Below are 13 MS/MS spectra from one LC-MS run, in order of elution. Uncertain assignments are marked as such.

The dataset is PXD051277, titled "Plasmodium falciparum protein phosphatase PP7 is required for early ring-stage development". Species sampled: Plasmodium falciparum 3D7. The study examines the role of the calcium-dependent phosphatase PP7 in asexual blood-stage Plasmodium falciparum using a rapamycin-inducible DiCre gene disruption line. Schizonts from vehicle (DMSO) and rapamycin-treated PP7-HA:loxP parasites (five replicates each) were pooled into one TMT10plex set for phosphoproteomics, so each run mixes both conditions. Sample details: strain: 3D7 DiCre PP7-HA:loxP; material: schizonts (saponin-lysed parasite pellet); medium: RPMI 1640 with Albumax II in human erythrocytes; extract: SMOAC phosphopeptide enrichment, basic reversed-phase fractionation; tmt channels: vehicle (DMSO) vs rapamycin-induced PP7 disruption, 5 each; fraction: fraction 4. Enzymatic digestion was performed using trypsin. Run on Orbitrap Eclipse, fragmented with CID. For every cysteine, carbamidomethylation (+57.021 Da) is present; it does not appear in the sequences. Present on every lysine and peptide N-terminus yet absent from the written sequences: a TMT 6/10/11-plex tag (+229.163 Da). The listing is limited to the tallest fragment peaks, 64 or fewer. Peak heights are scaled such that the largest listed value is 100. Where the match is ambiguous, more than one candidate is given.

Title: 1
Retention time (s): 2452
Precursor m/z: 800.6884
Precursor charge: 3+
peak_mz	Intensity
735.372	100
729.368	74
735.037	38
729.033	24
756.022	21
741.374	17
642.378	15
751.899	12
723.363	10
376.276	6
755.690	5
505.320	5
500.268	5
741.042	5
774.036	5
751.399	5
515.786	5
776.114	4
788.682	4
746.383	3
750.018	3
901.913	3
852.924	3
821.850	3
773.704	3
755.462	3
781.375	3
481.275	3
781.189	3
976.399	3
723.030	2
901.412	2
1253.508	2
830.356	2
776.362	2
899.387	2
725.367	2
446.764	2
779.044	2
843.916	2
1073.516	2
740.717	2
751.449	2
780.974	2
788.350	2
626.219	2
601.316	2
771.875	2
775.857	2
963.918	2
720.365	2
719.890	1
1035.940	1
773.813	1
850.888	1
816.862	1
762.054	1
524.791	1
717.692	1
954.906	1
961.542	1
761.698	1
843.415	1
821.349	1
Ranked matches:
* SNS[+79.9663]TYNYNSS[+79.9663]HIHEK as its M+1 isotope | uncertain
* S[+79.9663]NSTYNYNSS[+79.9663]HIHEK as its M+1 isotope | outside chance
Positional isomers that this scan does not fully resolve.
Marked peaks under the best match: y1 (376.28) | y5^2 (446.76) | y6-H3PO4^2 (481.28) | b3-H3PO4 (500.27) | y2 (505.32) | y7-H3PO4^2 (524.79) | b4-H3PO4 (601.32) | y3 (642.38) | y10-H3PO4^2 (720.37) | y4 (755.46) | b11-H3PO4^2 (773.81) | b12-H3PO4^2 (830.36) | y11^2 (850.89) | y12^2 (901.41) | y12^2+i (901.91) | y6-H3PO4 (961.54) | b6 (976.40) | b8 (1253.51)

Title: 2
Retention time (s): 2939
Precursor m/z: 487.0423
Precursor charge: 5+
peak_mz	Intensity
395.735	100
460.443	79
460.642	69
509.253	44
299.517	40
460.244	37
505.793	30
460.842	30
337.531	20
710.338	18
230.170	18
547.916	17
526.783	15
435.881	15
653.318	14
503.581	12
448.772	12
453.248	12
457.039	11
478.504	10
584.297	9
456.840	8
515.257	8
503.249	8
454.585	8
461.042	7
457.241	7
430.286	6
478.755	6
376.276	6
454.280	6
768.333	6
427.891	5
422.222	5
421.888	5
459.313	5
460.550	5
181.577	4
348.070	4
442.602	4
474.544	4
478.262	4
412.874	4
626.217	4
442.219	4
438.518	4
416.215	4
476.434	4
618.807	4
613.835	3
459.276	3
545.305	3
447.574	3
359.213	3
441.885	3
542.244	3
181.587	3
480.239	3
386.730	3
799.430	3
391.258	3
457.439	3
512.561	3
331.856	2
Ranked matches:
* HKGN[+0.9840]NSS[+79.9663]DFDEREK | uncertain
Marked peaks: tag ion (230.17) | b4^3 (299.52) | b5^3 (337.53) | y1 (376.28) | y4-H2O^2 (386.73) | b3^2 (391.26) | y4^2 (395.74) | b4^2 (448.77) | y5^2 (453.25) | b8^3 (460.55) | y9^3 (474.54) | b5^2 (505.79) | y10^3 (512.56) | y6^2 (526.78) | b10^3 (547.92) | y7^2 (584.30) | y8-H3PO4^2 (618.81) | y10^2 (768.33)

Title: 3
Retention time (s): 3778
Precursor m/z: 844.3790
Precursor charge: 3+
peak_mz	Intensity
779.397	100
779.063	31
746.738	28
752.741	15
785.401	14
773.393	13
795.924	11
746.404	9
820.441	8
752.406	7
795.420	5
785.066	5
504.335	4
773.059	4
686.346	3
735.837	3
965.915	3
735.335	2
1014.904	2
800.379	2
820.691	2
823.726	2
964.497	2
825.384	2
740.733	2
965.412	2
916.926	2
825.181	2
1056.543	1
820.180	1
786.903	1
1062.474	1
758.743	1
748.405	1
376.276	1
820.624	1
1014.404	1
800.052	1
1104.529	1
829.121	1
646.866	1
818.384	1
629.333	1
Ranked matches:
* KRS[+79.9663]NYS[+79.9663]DFS[+79.9663]EDQK | uncertain
* KRSNY[+79.9663]S[+79.9663]DFS[+79.9663]EDQK | outside chance
* KRS[+79.9663]NY[+79.9663]SDFS[+79.9663]EDQK | outside chance
Positional isomers that this scan does not fully resolve.
Marked peaks under the best match: y1 (376.28) | y2 (504.34) | b7-H3PO4^2 (686.35) | b7^2 (735.34) | b7^2+i (735.84) | y4 (748.41) | y6-H3PO4 (964.50) | b11-H3PO4^2 (965.41) | b11-H3PO4^2+i (965.92) | b11^2 (1014.40) | b11^2+i (1014.90) | y6 (1062.47)

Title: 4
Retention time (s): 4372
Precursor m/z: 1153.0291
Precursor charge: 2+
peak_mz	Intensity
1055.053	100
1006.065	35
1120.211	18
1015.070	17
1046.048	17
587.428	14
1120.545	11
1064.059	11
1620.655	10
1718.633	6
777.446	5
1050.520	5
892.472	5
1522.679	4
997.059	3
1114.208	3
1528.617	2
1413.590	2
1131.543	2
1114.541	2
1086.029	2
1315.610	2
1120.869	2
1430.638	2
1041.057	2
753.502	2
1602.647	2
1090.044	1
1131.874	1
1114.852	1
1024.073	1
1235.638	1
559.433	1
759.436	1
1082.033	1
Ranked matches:
* KPS[+79.9663]S[+79.9663]S[+79.9663]LDDYTHK | probable
Intensity explained: 17%
Backbone bonds with an ion: 3 of 11
Residues whose order the peaks leave open: P2-D7, Y9-K12
Marked peaks: a1 (559.43) | b1 (587.43) | b3-H3PO4 (753.50) | y4-H2O (759.44) | y4 (777.45) | y5 (892.47) | b7-H3PO4 (1315.61) | b7 (1413.59) | b8-H3PO4 (1430.64) | b8 (1528.62) | y11-H3PO4 (1620.66) | y11 (1718.63)

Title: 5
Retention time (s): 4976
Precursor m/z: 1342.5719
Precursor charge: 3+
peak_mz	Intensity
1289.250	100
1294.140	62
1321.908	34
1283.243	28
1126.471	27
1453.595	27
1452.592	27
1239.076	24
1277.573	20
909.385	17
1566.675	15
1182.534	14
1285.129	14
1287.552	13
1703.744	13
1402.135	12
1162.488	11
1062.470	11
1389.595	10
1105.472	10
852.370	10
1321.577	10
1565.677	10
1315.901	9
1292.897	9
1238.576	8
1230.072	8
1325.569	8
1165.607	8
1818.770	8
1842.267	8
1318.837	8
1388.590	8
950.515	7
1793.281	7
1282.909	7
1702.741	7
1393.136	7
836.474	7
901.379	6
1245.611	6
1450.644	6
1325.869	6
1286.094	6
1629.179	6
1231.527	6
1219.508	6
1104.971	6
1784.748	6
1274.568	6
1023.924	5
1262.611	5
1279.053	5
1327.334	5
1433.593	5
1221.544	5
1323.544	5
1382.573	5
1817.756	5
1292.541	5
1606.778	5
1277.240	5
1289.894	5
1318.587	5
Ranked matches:
* DNENM[+15.9949]YNPNDIHNNNYNNYYTNNYS[+79.9663]VEK as its M+1 isotope | outside chance
* DNENM[+15.9949]YNPNDIHN[+0.9840]NNYNNYYT[+79.9663]NNYSVEK | outside chance
* DNENM[+15.9949]YNPNDIHNNNYN[+0.9840]NYYT[+79.9663]NNYSVEK | outside chance
* DNENM[+15.9949]YNPNDIHNNNYNN[+0.9840]YYT[+79.9663]NNYSVEK | outside chance
Marked peaks under the best match: y5-H3PO4 (836.47) | y11^2 (852.37) | y12^2 (909.39) | y6-H3PO4 (950.52) | b7-CH4SO (1062.47) | y15^2 (1104.97) | y15^2+i (1105.47) | b7 (1126.47) | y8-H3PO4 (1165.61) | y17-H2O^2 (1221.54) | b10-CH4SO (1388.59) | b10-CH4SO+i (1389.60) | b10 (1452.59) | b10+i (1453.60) | b11 (1565.68) | b11+i (1566.68) | b12 (1702.74) | y11 (1703.74)

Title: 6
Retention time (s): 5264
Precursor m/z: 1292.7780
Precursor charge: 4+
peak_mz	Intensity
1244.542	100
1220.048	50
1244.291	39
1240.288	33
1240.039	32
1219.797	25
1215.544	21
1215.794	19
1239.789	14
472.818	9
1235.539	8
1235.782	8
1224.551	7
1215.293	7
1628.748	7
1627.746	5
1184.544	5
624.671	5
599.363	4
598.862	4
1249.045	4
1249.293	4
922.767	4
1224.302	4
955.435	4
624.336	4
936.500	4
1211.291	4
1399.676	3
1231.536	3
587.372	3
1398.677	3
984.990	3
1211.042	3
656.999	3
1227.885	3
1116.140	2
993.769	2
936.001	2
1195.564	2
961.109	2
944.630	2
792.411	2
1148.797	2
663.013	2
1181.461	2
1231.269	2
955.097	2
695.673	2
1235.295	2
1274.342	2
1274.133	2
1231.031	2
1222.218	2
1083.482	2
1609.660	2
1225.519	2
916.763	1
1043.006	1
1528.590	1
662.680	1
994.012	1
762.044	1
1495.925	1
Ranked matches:
* DGNIYYNDTINDS[+79.9663]S[+79.9663]NDDYGEDEADDGYNS[+79.9663]RDHDKPNK | favoured
* DGNIYYNDTINDSS[+79.9663]NDDY[+79.9663]GEDEADDGYNS[+79.9663]RDHDKPNK | outside chance
* DGNIYYNDTINDS[+79.9663]SNDDY[+79.9663]GEDEADDGYNS[+79.9663]RDHDKPNK | outside chance
Positional isomers that this scan does not fully resolve.
Marked peaks under the best match: y4^2 (472.82) | y3 (587.37) | y6^2 (598.86) | y6^2+i (599.36) | y12^3 (657.00) | b5 (792.41) | y12-H3PO4^2 (936.00) | y12-H3PO4^2+i (936.50) | y4 (944.63) | y20^3 (955.10) | y20^3+i (955.44) | y12^2 (984.99) | b8 (1184.54) | b10 (1398.68) | b10+i (1399.68) | b12 (1627.75) | b12+i (1628.75)

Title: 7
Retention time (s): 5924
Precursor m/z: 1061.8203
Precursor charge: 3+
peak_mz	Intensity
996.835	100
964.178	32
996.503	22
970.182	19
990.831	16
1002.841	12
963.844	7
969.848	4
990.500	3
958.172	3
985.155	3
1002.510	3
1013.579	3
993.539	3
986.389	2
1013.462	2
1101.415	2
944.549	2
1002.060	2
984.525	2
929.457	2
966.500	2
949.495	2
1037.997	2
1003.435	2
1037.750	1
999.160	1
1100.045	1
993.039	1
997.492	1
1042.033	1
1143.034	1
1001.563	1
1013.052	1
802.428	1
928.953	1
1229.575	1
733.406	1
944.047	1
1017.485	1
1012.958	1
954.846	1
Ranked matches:
* S[+79.9663]CSINDDERKIS[+79.9663]IFS[+79.9663]NNEK | uncertain
* SCS[+79.9663]INDDERKIS[+79.9663]IFS[+79.9663]NNEK | outside chance
Positional isomers that this scan does not fully resolve.
Marked peaks under the best match: y4 (733.41) | y5-H3PO4 (802.43) | b11^2 (928.95) | b11^2+i (929.46) | y6-H3PO4 (949.50) | b6 (986.39) | y12-H3PO4^2 (993.04) | y12-H3PO4^2+i (993.54) | b7-H3PO4 (1003.44) | y12^2 (1042.03) | b7 (1101.42) | y8-H3PO4 (1229.58)

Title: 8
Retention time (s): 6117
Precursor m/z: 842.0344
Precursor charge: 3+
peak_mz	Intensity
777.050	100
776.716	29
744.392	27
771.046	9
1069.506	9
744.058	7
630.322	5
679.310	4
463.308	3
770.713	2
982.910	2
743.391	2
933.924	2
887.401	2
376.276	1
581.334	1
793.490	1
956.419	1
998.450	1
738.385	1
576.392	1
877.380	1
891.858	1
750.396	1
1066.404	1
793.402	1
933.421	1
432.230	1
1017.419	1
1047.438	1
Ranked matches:
* SDYYES[+79.9663]IPS[+79.9663]HNVS[+79.9663]LSK | probable
Intensity explained: 14%
Backbone bonds with an ion: 7 of 15
Residues whose order the peaks leave open: S1-D2, Y3-E5, S6-I7, P8-V12
Marked peaks: y1 (376.28) | b2 (432.23) | y2 (463.31) | y3 (576.39) | y9-H3PO4^2 (630.32) | y9^2 (679.31) | y4 (743.39) | b5 (887.40) | b6-H3PO4 (956.42) | b15-NH3^2 (1066.40) | b7-H3PO4 (1069.51)

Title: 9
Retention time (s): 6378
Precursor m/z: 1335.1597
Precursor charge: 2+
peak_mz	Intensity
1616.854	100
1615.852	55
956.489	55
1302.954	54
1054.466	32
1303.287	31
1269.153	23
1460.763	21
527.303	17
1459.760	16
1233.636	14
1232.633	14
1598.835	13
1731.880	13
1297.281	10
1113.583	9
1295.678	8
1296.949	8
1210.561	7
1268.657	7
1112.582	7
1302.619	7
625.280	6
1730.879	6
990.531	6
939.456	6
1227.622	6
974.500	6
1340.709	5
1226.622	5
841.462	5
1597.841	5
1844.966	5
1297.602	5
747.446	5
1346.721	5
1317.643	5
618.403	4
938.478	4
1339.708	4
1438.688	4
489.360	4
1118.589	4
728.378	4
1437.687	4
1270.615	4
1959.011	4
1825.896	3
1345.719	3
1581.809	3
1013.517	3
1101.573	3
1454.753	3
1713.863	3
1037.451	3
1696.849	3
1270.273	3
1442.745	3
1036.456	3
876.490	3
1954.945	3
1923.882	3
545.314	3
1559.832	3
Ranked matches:
* LS[+79.9663]DSNIDGVNINQNEEELK | probable
* LSDS[+79.9663]NIDGVNINQNEEELK | outside chance
Positional isomers that this scan does not fully resolve.
Intensity explained: 70%
Backbone bonds with an ion: 12 of 18
Residues whose order the peaks leave open: L1-D3, S4-I6, G8-V9, L18-K19
Marked peaks under the best match: y2 (489.36) | b3-H3PO4 (527.30) | y3 (618.40) | b3 (625.28) | b5-H3PO4 (728.38) | y4 (747.45) | b6-H3PO4 (841.46) | y5 (876.49) | b7-H3PO4 (956.49) | y6 (990.53) | b8-H3PO4 (1013.52) | b7-H2O (1036.46) | b7-H2O+i (1037.45) | b7 (1054.47) | y7-NH3 (1101.57) | b9-H3PO4 (1112.58) | b9-H3PO4+i (1113.58) | y7 (1118.59) | b9 (1210.56) | b10-H3PO4 (1226.62) | b10-H3PO4+i (1227.62) | y8 (1232.63) | y8+i (1233.64) | b11-H3PO4 (1339.71) | b11-H3PO4+i (1340.71) | y9 (1345.72) | y9+i (1346.72) | b11 (1437.69) | b11+i (1438.69) | y10-NH3 (1442.75) | y10 (1459.76) | y10+i (1460.76) | b13-H3PO4 (1581.81) | y12-H2O (1597.84) | y12-NH3 (1598.84) | y12 (1615.85) | y12+i (1616.85) | y13-NH3 (1713.86) | y13 (1730.88) | y13+i (1731.88)

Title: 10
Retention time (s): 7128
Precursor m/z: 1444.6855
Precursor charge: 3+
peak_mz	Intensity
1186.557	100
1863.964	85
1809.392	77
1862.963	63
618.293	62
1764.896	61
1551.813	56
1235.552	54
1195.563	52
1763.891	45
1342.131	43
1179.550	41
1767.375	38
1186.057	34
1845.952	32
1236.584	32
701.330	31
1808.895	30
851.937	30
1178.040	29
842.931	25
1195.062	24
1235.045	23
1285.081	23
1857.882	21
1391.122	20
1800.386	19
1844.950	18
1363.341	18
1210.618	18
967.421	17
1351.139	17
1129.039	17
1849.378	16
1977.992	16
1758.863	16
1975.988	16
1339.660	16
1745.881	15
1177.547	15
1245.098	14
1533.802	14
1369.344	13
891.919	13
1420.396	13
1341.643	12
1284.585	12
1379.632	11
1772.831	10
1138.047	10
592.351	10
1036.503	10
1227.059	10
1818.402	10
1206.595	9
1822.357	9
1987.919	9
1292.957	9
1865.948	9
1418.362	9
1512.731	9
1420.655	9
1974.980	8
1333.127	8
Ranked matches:
* KN[+0.9840]IEMNTENINTDDM[+15.9949]DDTNNNNNKNNDDK as its M+1 isotope | outside chance
* KNIEMN[+0.9840]TENINTDDM[+15.9949]DDTNNNNNKNNDDK as its M+1 isotope | outside chance
* KNIEMNTEN[+0.9840]INTDDM[+15.9949]DDTNNNNNKNNDDK as its M+1 isotope | outside chance
* KNIEMNTENIN[+0.9840]TDDM[+15.9949]DDTNNNNNKNNDDK as its M+1 isotope | outside chance
Marked peaks under the best match: b16^2 (1177.55) | y16^2 (1178.04) | y17-NH3^2 (1227.06) | b17^2 (1235.05) | y17^2 (1235.55) | b20-NH3^2 (1391.12) | b9 (1533.80) | b12-NH3 (1844.95) | y12-NH3 (1845.95) | y12 (1862.96) | y12+i (1863.96) | y13 (1977.99)

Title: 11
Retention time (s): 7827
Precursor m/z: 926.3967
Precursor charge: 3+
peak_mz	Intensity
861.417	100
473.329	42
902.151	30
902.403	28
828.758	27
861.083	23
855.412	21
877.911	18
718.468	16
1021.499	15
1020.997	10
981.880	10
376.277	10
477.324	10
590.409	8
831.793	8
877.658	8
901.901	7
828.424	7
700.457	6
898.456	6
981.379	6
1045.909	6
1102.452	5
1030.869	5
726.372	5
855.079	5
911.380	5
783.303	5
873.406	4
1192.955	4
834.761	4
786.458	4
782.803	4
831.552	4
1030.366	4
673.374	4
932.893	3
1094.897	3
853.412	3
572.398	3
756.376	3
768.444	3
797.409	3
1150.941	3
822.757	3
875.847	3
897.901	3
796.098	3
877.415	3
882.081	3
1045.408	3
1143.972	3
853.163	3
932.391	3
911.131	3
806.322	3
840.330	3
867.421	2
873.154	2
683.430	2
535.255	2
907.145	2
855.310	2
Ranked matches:
* SFS[+79.9663]NRS[+79.9663]VAT[+79.9663]CES[+79.9663]AIQLTK | outside chance
* S[+79.9663]FSNRS[+79.9663]VAT[+79.9663]CES[+79.9663]AIQLTK | outside chance
* S[+79.9663]FS[+79.9663]NRSVAT[+79.9663]CES[+79.9663]AIQLTK | outside chance
Positional isomers that this scan does not fully resolve.
Marked peaks under the best match: y1 (376.28) | y2 (477.32) | b7-H3PO4^2 (535.26) | y3-H2O (572.40) | y3 (590.41) | y4-H2O (700.46) | y4 (718.47) | y5 (831.55) | b14-H3PO4^2 (981.38) | b14-H3PO4^2+i (981.88) | b14^2 (1030.37) | b14^2+i (1030.87) | b15-H3PO4^2 (1045.41) | b15-H3PO4^2+i (1045.91) | b16^2 (1150.94) | b17-NH3^2 (1192.96)

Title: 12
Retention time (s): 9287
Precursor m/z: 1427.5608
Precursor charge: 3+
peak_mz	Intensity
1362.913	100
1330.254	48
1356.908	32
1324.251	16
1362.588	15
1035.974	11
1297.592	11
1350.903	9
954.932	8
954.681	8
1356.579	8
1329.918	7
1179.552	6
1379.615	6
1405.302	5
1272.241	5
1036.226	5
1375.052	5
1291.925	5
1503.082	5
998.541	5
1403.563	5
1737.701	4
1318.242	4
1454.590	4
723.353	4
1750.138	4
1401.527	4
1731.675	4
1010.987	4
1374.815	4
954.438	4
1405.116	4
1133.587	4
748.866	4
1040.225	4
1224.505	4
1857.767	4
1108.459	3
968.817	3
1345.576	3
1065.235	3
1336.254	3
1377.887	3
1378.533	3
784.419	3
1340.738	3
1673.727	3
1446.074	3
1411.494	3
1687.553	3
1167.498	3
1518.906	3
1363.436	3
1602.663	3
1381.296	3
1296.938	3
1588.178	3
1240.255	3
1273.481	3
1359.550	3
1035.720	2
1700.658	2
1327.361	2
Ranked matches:
* YNTDNINDNS[+79.9663]FES[+79.9663]YS[+79.9663]S[+79.9663]GTNIYNRYDNMYK | outside chance
* YNTDNINDNS[+79.9663]FES[+79.9663]YS[+79.9663]SGT[+79.9663]NIYNRYDNMYK | outside chance
* YNTDNINDNS[+79.9663]FES[+79.9663]YS[+79.9663]SGTNIY[+79.9663]NRYDNMYK | outside chance
Positional isomers that this scan does not fully resolve.
Marked peaks under the best match: b4 (723.35) | y4 (784.42) | b8 (1179.55) | b10-H3PO4 (1362.59)

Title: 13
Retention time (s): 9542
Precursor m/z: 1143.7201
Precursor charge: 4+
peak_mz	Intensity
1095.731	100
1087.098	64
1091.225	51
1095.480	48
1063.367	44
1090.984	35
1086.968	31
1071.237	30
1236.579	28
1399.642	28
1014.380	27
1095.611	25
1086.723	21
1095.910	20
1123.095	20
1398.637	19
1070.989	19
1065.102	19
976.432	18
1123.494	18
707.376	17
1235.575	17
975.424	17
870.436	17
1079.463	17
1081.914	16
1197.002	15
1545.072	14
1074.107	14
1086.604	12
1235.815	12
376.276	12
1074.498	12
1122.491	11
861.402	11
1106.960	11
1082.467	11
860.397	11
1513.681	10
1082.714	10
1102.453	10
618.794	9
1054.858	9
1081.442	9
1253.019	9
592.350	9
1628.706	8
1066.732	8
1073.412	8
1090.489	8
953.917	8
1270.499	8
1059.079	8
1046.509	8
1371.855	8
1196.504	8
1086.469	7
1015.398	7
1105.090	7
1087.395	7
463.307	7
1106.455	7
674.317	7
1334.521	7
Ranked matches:
* EEDAWDFLYNDNT[+79.9663]EEDNQES[+79.9663]DTT[+79.9663]NKYDESK | outside chance
* EEDAWDFLYNDNT[+79.9663]EEDNQES[+79.9663]DT[+79.9663]TNKYDESK | outside chance
* EEDAWDFLYNDNT[+79.9663]EEDNQESDT[+79.9663]T[+79.9663]NKYDESK | outside chance
* EEDAWDFLYNDNTEEDNQES[+79.9663]DT[+79.9663]T[+79.9663]NKYDESK | outside chance
Positional isomers that this scan does not fully resolve.
Marked peaks under the best match: y1 (376.28) | y2 (463.31) | y3 (592.35) | b4 (674.32) | y4 (707.38) | b5 (860.40) | y10-NH3^2 (861.40) | y5 (870.44) | b6 (975.42) | b6+i (976.43) | b7 (1122.49) | y15^2 (1196.50) | y15^2+i (1197.00) | b8 (1235.58) | b9 (1398.64) | b9+i (1399.64)